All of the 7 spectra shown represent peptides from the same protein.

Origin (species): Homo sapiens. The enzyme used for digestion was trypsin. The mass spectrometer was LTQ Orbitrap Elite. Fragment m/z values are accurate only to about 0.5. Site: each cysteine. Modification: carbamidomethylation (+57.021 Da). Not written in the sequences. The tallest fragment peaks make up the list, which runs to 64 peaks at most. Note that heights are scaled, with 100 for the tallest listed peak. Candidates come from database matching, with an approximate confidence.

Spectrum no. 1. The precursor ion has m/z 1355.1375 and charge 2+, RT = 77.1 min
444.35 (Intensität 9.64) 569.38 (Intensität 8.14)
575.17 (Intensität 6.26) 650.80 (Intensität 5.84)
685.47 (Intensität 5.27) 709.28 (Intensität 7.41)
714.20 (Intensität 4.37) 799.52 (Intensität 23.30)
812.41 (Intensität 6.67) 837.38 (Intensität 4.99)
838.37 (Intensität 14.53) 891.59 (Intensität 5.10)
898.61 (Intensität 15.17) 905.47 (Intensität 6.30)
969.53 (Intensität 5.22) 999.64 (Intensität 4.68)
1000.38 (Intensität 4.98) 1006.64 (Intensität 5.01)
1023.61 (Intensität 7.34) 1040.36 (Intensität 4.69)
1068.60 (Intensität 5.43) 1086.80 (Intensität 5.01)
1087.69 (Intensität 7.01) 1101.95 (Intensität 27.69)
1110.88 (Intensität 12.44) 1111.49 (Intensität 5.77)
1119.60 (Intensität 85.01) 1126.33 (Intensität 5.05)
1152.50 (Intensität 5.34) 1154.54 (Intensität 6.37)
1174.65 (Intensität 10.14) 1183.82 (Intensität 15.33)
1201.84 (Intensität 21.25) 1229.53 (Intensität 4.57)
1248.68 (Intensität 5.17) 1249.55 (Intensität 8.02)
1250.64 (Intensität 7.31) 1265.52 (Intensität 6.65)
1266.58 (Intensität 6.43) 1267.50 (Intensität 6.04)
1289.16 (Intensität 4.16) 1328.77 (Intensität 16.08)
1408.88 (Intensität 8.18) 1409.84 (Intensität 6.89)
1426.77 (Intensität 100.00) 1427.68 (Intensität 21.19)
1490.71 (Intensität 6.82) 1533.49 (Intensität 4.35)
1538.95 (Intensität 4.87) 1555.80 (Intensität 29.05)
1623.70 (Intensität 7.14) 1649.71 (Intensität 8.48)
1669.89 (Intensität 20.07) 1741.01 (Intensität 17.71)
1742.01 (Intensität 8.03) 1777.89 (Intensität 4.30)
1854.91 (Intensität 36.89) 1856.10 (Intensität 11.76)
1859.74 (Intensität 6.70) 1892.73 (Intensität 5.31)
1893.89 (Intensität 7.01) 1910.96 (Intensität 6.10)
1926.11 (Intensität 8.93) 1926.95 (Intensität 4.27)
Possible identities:
- NNDQPQSANANEPQDSTVNLQSPLK [0.99]
Assignments:
- 1426.77: y13
- 1119.60: y21^2+
- 1854.91: y17
- 1555.80: y14
- 799.52: y7
- 1201.84: y11
- 1427.68: y13 M+1
- 1669.89: y15
- 1741.01: y16
- 1183.82: y22^2+ or y11-H2O
- 898.61: y8
- 838.37: b8-NH3
- 1110.88: y21-H2O^2+
- 1856.10: y17 M+1
- 1174.65: y22-H2O^2+
- 444.35: y4
- 1926.11: y18
- 1408.88: y13-H2O
- 569.38: b5
- 1742.01: y16 M+1
- 1023.61: b10-NH3
- 1623.70: b15
- 1893.89: b18-NH3
- 1490.71: b14-H2O
- 1265.52: b12-H2O
- 1154.54: b11
- 1910.96: b18
- 1068.60: y10-H2O
- 1892.73: b18-H2O
- 685.47: y6
- 969.53: b9
- 1086.80: y10
- 837.38: b8-H2O
- 1538.95: y14-NH3
- 1040.36: b10
- 999.64: y9
- 714.20: y13^2+
- 1926.95: y18 M+1

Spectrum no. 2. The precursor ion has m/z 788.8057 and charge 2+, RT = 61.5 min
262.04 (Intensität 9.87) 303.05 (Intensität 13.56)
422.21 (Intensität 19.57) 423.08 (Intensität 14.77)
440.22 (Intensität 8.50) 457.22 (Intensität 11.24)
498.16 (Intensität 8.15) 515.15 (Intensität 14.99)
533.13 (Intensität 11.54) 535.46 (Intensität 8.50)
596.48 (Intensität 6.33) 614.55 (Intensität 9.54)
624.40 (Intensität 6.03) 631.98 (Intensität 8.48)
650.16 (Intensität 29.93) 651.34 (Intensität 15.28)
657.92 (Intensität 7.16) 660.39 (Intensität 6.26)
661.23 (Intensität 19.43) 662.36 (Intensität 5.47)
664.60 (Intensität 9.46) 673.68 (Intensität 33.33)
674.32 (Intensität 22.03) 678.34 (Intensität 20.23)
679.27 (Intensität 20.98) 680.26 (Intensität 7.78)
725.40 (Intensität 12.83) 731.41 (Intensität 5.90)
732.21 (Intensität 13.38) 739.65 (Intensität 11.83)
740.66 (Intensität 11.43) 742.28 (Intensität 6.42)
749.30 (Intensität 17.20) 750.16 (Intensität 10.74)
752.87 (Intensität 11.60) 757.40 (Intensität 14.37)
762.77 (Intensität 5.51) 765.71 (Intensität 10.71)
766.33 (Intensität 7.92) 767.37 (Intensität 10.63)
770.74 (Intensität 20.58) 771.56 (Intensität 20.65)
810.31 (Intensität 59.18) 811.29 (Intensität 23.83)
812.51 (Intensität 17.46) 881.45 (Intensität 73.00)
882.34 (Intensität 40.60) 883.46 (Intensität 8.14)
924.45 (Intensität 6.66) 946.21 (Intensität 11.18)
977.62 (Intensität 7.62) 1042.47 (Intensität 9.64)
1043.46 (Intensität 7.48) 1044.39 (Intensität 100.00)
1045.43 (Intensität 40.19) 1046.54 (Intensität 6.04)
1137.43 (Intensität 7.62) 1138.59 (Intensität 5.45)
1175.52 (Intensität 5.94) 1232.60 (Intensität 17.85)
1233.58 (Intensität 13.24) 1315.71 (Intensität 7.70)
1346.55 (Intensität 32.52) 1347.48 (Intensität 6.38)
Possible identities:
- TENGMYACDLCDK [0.99]
Assignments:
- 1044.39: y8
- 881.45: y7
- 810.31: y6
- 882.34: y7 M+1
- 1045.43: y8 M+1
- 673.68: y11^2+
- 1346.55: y11
- 650.16: y5
- 811.29: y6 M+1
- 679.27: b6-NH3
- 678.34: b6-H2O
- 422.21: y3
- 1232.60: y10
- 749.30: b7-H2O
- 651.34: y5 M+1
- 515.15: b5-H2O
- 1233.58: y10 M+1
- 533.13: b5
- 750.16: b7-H2O M+1
- 767.37: b7
- 262.04: y2
- 1042.47: b9
- 535.46: y4
- 680.26: b6-NH3 M+1
- 1315.71: b11
- 1137.43: b10-H2O
- 1043.46: b9 M+1
- 1347.48: y11 M+1
- 1175.52: y9

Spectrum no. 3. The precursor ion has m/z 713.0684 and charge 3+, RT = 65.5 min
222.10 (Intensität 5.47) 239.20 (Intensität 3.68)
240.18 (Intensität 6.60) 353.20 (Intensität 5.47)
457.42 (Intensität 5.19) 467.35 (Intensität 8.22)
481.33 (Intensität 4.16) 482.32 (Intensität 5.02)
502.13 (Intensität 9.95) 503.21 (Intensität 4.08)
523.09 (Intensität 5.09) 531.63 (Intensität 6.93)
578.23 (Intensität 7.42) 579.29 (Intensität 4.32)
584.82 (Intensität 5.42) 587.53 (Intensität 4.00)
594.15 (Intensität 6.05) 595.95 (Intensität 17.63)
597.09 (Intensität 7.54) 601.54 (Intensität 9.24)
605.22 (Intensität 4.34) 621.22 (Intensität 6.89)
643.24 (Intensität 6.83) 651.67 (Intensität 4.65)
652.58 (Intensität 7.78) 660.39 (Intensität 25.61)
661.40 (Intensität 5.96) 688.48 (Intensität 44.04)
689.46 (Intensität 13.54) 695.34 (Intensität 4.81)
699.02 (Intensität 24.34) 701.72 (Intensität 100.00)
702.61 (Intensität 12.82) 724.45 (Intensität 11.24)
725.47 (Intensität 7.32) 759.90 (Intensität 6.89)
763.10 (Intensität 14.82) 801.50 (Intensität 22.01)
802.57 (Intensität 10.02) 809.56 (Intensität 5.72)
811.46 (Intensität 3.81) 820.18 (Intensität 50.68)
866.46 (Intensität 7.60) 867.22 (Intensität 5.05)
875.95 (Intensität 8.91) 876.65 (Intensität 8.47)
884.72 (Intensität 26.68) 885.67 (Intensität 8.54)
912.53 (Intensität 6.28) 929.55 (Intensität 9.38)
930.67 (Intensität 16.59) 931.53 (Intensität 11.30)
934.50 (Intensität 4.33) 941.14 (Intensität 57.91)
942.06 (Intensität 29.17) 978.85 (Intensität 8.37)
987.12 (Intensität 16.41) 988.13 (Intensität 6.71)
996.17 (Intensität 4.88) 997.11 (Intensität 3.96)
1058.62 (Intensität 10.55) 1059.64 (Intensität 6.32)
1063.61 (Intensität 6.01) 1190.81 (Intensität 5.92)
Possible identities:
- QKIENKPLQEQLSVNQIK [0.99]
Assignments:
- 941.14: y16^2+
- 820.18: y14^2+
- 688.48: y6
- 884.72: y15^2+
- 699.02: y12^2+
- 801.50: y7
- 595.95: b10-H2O^2+
- 930.67: b16-H2O^2+
- 987.12: b17-H2O^2+
- 763.10: y13^2+
- 689.46: y6 M+1
- 724.45: b6-NH3
- 1058.62: y9
- 802.57: y7 M+1
- 929.55: y8
- 601.54: y5
- 866.46: b15-H2O^2+
- 759.90: b13-H2O^2+
- 240.18: b2-NH3
- 1059.64: y9 M+1
- 912.53: y8-NH3
- 353.20: b3-NH3
- 482.32: b4-NH3
- 934.50: b8-NH3
- 481.33: b4-H2O
- 239.20: b2-H2O

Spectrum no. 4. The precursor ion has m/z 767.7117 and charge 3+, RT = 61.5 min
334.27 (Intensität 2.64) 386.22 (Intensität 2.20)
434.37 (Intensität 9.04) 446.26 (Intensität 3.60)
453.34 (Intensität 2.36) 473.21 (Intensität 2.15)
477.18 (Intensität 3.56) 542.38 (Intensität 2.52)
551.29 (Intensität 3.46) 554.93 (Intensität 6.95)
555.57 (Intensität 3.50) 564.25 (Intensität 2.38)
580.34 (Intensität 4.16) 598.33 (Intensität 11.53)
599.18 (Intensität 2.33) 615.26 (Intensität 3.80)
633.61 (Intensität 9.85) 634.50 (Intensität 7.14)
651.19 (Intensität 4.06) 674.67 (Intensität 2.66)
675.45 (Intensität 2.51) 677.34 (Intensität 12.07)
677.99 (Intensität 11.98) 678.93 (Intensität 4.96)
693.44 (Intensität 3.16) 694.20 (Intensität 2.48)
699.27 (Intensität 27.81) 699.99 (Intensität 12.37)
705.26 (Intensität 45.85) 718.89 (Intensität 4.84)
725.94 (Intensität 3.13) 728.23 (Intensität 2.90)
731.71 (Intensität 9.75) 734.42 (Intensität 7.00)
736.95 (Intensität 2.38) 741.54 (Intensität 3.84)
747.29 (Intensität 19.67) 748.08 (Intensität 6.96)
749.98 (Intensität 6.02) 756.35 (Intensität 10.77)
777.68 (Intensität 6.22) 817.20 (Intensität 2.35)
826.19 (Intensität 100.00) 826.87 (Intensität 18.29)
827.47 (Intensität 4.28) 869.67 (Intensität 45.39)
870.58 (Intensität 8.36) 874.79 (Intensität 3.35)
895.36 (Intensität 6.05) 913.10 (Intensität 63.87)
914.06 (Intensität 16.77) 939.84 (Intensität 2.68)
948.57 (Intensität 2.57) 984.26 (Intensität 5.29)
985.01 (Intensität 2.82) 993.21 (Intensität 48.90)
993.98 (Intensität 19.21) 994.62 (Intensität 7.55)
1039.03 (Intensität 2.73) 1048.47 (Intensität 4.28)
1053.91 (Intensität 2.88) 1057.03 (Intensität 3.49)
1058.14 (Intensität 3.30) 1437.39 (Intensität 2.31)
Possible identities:
- TSQCSSPSLSASPGSPTRPQIR [0.99]
Assignments:
- 826.19: y16^2+
- 913.10: y18^2+
- 993.21: y19^2+
- 705.26: y20^3+
- 869.67: y17^2+
- 699.27: y20-H2O^3+
- 677.34: y13^2+
- 598.33: y11^2+
- 633.61: y12^2+
- 434.37: y7^2+
- 994.62: y9-NH3
- 554.93: y10^2+
- 777.68: y15^2+
- 651.19: b6
- 477.18: b4
- 1057.03: y20^2+
- 948.57: b9
- 564.25: b5

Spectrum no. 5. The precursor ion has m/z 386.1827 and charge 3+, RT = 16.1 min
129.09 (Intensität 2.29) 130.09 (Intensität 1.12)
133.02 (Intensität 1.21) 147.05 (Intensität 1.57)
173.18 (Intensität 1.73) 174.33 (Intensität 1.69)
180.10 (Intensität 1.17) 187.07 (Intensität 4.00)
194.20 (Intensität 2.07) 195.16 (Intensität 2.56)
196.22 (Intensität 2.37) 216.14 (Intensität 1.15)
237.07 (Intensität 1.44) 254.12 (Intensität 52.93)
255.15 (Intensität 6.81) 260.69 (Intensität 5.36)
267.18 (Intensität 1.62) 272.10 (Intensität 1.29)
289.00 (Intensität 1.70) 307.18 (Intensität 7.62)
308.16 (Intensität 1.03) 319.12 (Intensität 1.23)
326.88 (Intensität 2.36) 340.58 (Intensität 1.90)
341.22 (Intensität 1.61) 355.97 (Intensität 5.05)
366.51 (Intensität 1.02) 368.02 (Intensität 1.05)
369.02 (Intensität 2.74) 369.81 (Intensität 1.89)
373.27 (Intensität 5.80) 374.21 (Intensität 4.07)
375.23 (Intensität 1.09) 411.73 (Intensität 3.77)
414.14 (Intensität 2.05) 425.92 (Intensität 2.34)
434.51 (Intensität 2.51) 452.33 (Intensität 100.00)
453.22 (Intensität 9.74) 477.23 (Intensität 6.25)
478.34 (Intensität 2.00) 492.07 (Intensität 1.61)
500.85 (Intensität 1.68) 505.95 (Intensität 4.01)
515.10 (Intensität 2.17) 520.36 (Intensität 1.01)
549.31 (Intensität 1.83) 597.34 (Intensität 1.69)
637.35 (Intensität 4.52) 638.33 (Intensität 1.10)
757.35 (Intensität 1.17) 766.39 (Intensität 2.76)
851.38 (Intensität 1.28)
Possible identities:
- RPHECGICK [0.99]
Assignments:
- 452.33: y7^2+
- 254.12: b2
- 307.18: y2
- 477.23: y4
- 373.27: b3-H2O
- 260.69: b4^2+
- 637.35: y5
- 505.95: b8^2+
- 766.39: y6
- 425.92: b7^2+
- 478.34: y4 M+1
- 638.33: y5 M+1

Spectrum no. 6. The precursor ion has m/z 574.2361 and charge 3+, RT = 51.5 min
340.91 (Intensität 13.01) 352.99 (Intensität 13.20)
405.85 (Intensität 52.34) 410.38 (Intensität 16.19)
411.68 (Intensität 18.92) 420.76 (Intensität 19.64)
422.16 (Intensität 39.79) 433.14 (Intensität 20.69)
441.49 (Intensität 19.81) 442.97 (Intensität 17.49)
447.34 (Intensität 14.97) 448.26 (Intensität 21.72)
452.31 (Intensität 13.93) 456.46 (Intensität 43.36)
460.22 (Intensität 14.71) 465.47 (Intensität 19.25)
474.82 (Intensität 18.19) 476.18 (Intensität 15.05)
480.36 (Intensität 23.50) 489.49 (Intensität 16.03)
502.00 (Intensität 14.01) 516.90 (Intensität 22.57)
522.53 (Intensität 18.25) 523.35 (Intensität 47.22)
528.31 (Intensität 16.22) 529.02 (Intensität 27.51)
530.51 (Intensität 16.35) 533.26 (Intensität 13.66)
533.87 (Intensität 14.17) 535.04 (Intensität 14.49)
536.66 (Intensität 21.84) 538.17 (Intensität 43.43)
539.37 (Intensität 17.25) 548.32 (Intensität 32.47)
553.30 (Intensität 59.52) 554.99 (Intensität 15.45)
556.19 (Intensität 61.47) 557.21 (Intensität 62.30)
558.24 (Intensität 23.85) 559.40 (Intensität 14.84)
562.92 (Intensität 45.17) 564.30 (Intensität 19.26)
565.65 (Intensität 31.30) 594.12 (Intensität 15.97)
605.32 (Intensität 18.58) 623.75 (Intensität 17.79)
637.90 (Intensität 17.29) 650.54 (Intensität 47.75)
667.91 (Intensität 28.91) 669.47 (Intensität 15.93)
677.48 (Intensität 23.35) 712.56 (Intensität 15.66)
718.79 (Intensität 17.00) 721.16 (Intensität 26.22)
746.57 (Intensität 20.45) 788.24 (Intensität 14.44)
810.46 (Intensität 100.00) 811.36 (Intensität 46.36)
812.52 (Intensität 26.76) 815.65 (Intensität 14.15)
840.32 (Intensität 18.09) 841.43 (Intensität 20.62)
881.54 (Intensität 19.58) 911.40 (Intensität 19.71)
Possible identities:
- KTENGM(ox)YACDLCDK [0.99]
Assignments:
- 810.46: y6
- 405.85: y6^2+
- 650.54: y5 or b11^2+
- 811.36: y6 M+1
- 456.46: b8^2+
- 422.16: y3
- 677.48: b6
- 536.66: b9^2+
- 746.57: y12^2+
- 441.49: y7^2+
- 911.40: b8
- 420.76: b7^2+
- 881.54: y7
- 530.51: b5
- 594.12: b10^2+

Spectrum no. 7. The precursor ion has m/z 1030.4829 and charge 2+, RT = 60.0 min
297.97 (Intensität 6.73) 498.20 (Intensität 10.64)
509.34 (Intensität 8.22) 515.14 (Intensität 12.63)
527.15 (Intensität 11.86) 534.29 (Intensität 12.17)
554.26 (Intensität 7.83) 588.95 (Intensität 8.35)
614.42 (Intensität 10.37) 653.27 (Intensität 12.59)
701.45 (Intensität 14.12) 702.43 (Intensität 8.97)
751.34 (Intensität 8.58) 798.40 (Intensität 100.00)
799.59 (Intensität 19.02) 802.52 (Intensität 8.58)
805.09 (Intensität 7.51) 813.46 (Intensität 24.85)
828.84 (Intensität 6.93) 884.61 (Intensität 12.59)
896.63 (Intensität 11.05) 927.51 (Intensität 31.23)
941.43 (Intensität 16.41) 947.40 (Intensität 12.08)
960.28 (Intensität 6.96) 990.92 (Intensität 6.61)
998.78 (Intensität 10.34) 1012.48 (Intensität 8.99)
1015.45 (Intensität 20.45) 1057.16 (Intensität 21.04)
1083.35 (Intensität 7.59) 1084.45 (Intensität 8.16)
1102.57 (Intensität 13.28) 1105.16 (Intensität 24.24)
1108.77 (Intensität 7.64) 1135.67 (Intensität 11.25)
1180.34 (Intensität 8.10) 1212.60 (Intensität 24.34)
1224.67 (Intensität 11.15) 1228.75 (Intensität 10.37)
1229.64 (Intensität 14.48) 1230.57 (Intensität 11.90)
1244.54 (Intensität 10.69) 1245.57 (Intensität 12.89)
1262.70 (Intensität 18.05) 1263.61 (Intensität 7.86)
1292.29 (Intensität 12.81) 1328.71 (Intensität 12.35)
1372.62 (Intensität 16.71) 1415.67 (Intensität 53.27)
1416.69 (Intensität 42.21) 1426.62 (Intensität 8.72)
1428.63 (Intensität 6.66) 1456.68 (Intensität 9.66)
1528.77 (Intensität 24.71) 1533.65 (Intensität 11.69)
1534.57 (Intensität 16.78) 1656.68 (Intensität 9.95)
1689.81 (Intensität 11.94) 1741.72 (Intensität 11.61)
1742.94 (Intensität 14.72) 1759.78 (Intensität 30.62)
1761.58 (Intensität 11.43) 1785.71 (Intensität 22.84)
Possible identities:
- M(ox)QAGQISVQSSEPSSPEPGK [0.99]
Assignments:
- 798.40: y8
- 1415.67: y14
- 1416.69: y14 M+1
- 927.51: y9
- 1759.78: b17
- 813.46: b8-H2O
- 1528.77: y15
- 1212.60: y12-NH3
- 799.59: y8 M+1
- 1262.70: b12
- 941.43: b9-H2O
- 1229.64: y12
- 701.45: y7
- 1245.57: b12-NH3
- 515.14: b5-NH3
- 1328.71: y13
- 1230.57: y12 M+1
- 1533.65: b15
- 1741.72: b17-H2O
- 1244.54: b12-H2O
- 614.42: y6
- 509.34: y5-H2O
- 1263.61: b12 M+1
- 828.84: y16^2+
- 1428.63: b14-H2O

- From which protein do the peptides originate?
  Zinc finger E-box-binding homeobox 1 (ZEB1, P37275).

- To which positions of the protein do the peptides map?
  TSQCSSPSLSASPGSPTRPQIR (308-329), QKIENKPLQEQLSVNQIK (330-347), MQAGQISVQSSEPSSPEPGK (632-651), NNDQPQSANANEPQDSTVNLQSPLK (658-682), KTENGMYACDLCDK (898-911), TENGMYACDLCDK (899-911), RPHECGICK (930-938).

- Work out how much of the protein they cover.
  They cover 10% of the protein, 108 of its 1124 residues.